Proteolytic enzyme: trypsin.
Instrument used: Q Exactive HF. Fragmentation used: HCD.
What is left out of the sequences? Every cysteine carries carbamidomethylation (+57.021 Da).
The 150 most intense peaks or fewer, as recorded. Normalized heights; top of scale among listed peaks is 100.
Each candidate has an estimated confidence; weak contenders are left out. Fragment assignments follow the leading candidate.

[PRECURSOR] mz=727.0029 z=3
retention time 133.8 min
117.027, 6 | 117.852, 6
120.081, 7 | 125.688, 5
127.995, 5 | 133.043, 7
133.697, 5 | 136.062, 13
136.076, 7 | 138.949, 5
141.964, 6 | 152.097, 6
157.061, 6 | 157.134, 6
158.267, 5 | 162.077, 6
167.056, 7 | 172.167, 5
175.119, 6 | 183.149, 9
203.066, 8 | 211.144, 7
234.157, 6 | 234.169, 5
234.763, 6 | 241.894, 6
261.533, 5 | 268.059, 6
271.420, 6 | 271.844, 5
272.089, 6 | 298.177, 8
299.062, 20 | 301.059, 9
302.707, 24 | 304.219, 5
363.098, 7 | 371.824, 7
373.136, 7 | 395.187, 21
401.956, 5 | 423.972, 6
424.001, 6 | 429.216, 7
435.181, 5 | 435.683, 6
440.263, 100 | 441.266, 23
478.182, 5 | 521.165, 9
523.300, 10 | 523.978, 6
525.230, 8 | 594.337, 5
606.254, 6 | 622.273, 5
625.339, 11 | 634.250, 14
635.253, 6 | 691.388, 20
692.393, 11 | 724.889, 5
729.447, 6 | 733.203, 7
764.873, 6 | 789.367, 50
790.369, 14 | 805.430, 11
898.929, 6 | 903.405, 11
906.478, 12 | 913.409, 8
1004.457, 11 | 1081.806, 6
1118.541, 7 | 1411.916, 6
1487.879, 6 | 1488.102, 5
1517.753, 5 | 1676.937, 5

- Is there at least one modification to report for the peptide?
  Yes (phosphorylation on T16).

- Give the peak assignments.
  immonium C(cam) = 133.043, y1 = 175.119, internal-LP-CO = 183.149, b2 = 203.066, internal-LP = 211.144, internal-PLS = 298.177, b3 = 363.098, y7(2+) = 395.187, internal-PLSM = 429.216, y4 = 440.263, y4 13C = 441.266, b5 = 521.165, y5-H3PO4 = 523.300, y6-H3PO4 = 594.337, a6 = 606.254, b6 = 634.250, b6 13C = 635.253, y7-H3PO4 = 691.388, y7-H3PO4 13C = 692.393, y14-NH3(2+) = 764.873, y7 = 789.367, y7 13C = 790.369, y8-H3PO4 = 805.430, y8 = 903.405, y9-H3PO4 = 906.478, b9-H2O = 913.409, y9 = 1004.457

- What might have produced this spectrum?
  1. SDCTGLPLSMLTNPAT(+79.97)PPAR (confidence 99%)

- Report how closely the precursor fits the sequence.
  The calculated m/z comes out at 727.0023, for an error of +0.8 ppm.

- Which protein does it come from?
  PiggyBac transposable element-derived protein 5 (PGBD5, Q8N414), residues 371 to 390.

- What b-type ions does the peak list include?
  b2, b3, b5 and b6.